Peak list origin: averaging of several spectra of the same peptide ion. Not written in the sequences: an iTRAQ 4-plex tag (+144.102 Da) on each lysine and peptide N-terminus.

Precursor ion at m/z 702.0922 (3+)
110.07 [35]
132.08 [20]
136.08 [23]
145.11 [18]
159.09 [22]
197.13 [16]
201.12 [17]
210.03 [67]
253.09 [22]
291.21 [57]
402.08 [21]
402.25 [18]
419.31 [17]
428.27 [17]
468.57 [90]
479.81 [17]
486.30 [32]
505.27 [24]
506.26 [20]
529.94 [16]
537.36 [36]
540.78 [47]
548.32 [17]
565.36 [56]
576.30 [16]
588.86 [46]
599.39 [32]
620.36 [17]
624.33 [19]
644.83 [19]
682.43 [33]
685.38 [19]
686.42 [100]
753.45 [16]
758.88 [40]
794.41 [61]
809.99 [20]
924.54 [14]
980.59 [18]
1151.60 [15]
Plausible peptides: {"LDLITVEAFKPILSTR": "90%"}
Modified residues: only the fixed ones
Monoisotopic mass: 2103.2547 Da
Order taken from the database: L1-L3, T5-E7, A8-F9, P11-R16
Matched peaks: 145.11 tag ion, 479.81 y_7²⁺, 486.30 b_3, 588.86 y_9²⁺, 599.39 b_4, 620.36 int. EAFK, 682.43 b_5-H2O, 686.42 y_6, 753.45 y_12²⁺, 809.99 y_13²⁺

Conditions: Organism of origin: Plasmodium falciparum. Fragmentation: HCD.